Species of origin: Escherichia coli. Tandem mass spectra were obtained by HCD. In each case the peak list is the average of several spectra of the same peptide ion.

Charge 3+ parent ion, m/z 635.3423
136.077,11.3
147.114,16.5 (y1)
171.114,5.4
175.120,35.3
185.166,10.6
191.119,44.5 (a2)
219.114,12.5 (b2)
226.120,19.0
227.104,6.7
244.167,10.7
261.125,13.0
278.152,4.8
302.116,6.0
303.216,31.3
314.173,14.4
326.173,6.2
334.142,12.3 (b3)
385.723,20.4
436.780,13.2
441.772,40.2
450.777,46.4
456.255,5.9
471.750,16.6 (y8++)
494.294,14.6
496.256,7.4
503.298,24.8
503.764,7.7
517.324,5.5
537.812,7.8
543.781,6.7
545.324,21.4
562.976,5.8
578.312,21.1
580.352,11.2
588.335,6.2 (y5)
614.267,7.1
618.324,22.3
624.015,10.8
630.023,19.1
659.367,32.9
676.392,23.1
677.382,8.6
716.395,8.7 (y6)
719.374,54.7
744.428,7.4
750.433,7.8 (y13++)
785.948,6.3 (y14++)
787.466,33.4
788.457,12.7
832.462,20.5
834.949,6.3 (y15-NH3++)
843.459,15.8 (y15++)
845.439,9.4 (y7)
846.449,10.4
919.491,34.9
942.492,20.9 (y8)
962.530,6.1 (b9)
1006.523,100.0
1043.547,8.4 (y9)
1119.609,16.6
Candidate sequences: {"AFDASKKLTPEQAEQIK": "99%"}
PTMs: none | Chemical formula: C84H138N22O28 | Share of listed intensity explained: 19% | Bonds covered: 9 of 16 | From protein: Oxygen-insensitive NAD(P)H nitroreductase (nfsB, P38489) | Protein positions: 15-31 | Species: Escherichia coli | Residues the ladder does not order: A1-F2, S5-L8, A13-I16